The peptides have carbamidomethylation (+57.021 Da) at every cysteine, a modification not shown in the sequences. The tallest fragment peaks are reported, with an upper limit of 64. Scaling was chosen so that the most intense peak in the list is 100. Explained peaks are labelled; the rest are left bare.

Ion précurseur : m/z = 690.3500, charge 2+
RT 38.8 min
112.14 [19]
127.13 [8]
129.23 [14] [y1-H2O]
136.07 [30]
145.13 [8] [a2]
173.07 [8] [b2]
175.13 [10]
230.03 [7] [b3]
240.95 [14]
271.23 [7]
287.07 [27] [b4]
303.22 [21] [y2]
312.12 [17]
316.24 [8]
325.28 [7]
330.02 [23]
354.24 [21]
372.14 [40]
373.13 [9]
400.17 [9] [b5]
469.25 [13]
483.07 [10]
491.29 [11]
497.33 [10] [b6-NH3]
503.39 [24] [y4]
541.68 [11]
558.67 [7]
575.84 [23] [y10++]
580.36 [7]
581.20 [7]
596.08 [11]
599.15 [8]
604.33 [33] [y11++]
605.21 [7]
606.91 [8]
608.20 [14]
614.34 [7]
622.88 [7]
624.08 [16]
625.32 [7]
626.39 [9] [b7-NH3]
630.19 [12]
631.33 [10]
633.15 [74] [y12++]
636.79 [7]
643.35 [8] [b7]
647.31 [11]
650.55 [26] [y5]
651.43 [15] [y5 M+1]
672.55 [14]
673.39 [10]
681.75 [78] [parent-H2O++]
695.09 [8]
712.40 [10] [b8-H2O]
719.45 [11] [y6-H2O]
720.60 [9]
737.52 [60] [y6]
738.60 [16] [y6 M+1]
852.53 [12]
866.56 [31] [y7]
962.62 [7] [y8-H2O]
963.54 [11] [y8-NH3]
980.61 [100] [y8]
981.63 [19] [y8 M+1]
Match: N[+0.9840]GGGLNESFTVRK
Certainty: very strong, 99%
Close rivals: n/a
Mods: deamidation on N1 | Calculated monoisotopic mass: 1378.6841 Da | Share of listed intensity explained: 59% | Backbone bonds with an ion: 10 of 12 | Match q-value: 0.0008 | Protein: Large ribosomal subunit protein bL19 (rplS, A9W963) | Protein positions: 53-65 | Observed mass: 1378.685 Da | Order not fixed by the main ion series: T10-V11, R12-K13

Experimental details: Sampled organism(s): Methylorubrum extorquens PA1. Digestion enzyme: trypsin. Recorded with HCD fragmentation (instrument: Orbitrap Fusion). MS2 resolution: low (0.5 m/z tolerance).